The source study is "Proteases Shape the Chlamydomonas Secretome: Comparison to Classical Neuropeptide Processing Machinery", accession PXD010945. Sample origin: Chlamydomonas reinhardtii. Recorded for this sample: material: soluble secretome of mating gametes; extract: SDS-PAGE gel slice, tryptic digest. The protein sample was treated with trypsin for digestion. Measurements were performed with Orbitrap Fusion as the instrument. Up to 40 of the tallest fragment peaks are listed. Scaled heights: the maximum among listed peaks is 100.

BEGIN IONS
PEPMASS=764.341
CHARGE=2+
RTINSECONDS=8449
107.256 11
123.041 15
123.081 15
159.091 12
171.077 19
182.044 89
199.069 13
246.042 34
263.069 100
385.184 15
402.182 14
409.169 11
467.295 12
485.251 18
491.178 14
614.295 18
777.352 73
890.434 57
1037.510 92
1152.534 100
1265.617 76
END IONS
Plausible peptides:
* DM[Oxidation]LDFLYEFYR (confidence 0.99)
Chemical formula: C72H98N14O21S
Share of listed intensity explained: 69%
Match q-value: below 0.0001
From protein: Carboxypeptidase (CHLRE_06g279400v5, A8J1Y2)
Location: 159-169
Organism: Chlamydomonas reinhardtii
Neutral mass: 1526.667 Da
Stretches of unproven order: D1-M2, F9-R11
Peaks accounted for: 1152.534 (y8); 263.069 (b2); 1037.510 (y7); 1265.617 (y9); 777.352 (y5); 890.434 (y6); 485.251 (y3); 614.295 (y4); 491.178 (b4); 199.069 (b2-CH4SO)